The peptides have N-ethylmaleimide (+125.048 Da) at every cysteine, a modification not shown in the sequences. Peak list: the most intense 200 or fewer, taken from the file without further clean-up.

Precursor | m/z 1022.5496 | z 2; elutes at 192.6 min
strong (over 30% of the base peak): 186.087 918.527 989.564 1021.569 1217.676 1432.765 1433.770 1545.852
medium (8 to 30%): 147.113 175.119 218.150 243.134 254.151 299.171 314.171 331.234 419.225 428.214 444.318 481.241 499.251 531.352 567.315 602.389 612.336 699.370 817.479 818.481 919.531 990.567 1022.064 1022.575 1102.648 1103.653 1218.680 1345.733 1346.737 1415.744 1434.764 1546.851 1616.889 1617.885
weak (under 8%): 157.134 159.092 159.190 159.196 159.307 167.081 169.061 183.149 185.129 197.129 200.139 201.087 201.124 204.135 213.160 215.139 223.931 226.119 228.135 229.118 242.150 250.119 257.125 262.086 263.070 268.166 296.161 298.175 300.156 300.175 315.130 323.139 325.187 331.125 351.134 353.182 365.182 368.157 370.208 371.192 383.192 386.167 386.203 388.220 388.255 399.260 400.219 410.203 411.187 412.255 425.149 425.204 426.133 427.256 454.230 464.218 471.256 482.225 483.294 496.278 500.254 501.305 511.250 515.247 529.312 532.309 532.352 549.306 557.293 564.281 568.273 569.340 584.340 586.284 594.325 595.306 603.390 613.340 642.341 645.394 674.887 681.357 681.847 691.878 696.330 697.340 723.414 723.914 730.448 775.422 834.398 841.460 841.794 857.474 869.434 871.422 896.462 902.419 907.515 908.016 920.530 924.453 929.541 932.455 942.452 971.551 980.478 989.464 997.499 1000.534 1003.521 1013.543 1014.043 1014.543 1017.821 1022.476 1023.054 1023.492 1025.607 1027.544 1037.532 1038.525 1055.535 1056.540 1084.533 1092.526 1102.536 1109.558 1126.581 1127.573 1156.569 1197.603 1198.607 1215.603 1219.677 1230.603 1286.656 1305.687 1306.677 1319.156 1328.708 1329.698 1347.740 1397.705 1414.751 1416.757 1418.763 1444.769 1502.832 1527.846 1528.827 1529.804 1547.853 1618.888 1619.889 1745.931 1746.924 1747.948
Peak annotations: 1432.765 is y14, 1433.770 is y14 M+1, 989.564 is y10, 1217.676 is y12, 186.087 is b2, 1545.852 is y15, 918.527 is y9, 1345.733 is y13, 1616.889 is y16, 1102.648 is y11, 612.336 is b6, 817.479 is y8, 1546.851 is y15 M+1, 499.251 is b5, 1218.680 is y12 M+1, 299.171 is b3, 314.171 is int. LEA, 218.150 is y2, 990.567 is y10 M+1, 1617.885 is y16 M+1, 1434.764 is y14 M+2, 147.113 is y1, 1346.737 is y13 M+1, 331.234 is y3, 428.214 is b4, 243.134 is int. LE, 444.318 is y4, 919.531 is y9 M+1, 1103.653 is y11 M+1, 481.241 is b5-H2O, 602.389 is y6, 699.370 is b7, 531.352 is y5, 818.481 is y8 M+1, 1415.744 is y14-NH3, 730.448 is y7, 595.306 is b6-NH3, 584.340 is a6, 1745.931 is y17, 1328.708 is y13-NH3, 594.325 is b6-H2O, 482.225 is b5-NH3, 471.256 is a5, 1414.751 is y14-H2O, 1547.853 is y15 M+2, 411.187 is b4-NH3, 681.357 is b7-H2O, 242.150 is int. QL, 1618.888 is y16 M+2, 613.340 is b6 M+1, 1219.677 is y12 M+2, 500.254 is b5 M+1, 169.061 is b2-NH3, 1055.535 is b10, 1347.740 is y13 M+2, 942.452 is b9, 371.192 is int. QLE, 1746.924 is y17 M+1, 1416.757 is y14-NH3 M+1, 157.134 is int. AL-CO, 427.256 is int. LEAL, 296.161 is int. LEA-H2O, 1528.827 is y15-NH3, 1037.532 is b10-H2O, 410.203 is b4-H2O, 200.139 is y2-H2O, 400.219 is a4, 201.087 is int. EA, 353.182 is int. QLE-H2O, 1527.846 is y15-H2O, 1014.043 is p-H2O++ M+1, 1013.543 is p-H2O++, 300.175 is b3 M+1, 201.124 is y2-NH3, 229.118 is int. DL, 1014.543 is p-H2O++ M+2, 1056.540 is b10 M+1, 1619.889 is y16 M+3, 1109.558 is b11-NH3, 532.352 is y5 M+1, 185.129 is int. AL, 215.139 is int. LE-CO, 1027.544 is a10, 331.125 is int. SQD, 1126.581 is b11, 971.551 is y10-H2O, 603.390 is y6 M+1, 920.530 is y9 M+2, 300.156 is int. DLA
Assignment: GQLEALSQDLATSQASLLAK (very high)
Elemental formula: C87H150N24O32
Error: -0.1 ppm
Intensity explained: 67%
Source protein: Golgin-245 (Golgin245, Q9W1R3)
Organism: Drosophila melanogaster
Observed mass: 2043.085 Da
Stretches of unproven order: G1-Q2

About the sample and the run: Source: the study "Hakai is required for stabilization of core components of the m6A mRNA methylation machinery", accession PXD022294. Sample species: Drosophila melanogaster. Experimental condition: strain: S2R+; material: cells; genotype: control knockdown (lacZ dsRNA). Proteolysis was carried out with trypsin. Mass spectrometer: Q Exactive Plus. Fragmentation method: HCD.